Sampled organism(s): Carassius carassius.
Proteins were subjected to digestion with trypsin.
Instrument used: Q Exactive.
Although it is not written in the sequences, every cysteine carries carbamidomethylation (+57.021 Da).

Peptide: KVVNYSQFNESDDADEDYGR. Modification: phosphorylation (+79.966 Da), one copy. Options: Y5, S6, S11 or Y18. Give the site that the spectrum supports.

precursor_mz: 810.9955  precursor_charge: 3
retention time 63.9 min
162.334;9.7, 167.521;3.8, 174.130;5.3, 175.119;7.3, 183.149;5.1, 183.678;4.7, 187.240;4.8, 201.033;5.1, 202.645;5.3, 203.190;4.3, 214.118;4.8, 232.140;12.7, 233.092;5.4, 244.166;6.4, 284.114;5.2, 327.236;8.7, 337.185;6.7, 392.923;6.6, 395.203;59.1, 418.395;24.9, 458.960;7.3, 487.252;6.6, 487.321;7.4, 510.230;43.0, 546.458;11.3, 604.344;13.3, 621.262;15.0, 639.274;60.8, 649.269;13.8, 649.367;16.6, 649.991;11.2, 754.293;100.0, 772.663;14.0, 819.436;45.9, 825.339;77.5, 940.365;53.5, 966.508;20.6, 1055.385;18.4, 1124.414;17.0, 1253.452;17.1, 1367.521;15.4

b7 at 819.436 and b8 at 966.508 will fit S11 but will not fit S6. Take b5 at 604.344, b7 at 819.436 and b8 at 966.508: this evidence fits S11 and not Y5. S11, not Y18, is consistent with y5 at 639.274, y6 at 754.293 and y7 at 825.339. Result: site S11, KVVNYSQFNES(+79.97)DDADEDYGR.

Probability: 99%
Peak identities:
175.119	y1
232.140	y2
395.203	y3
510.230	y4
639.274	y5
754.293	y6
825.339	y7
940.365	y8
1055.385	y9
327.236	b3
604.344	b5
819.436	b7
966.508	b8
621.262	y5-18
1124.414	y10-98
1253.452	y11-98
337.185	b6-18^2+
214.118	internal VN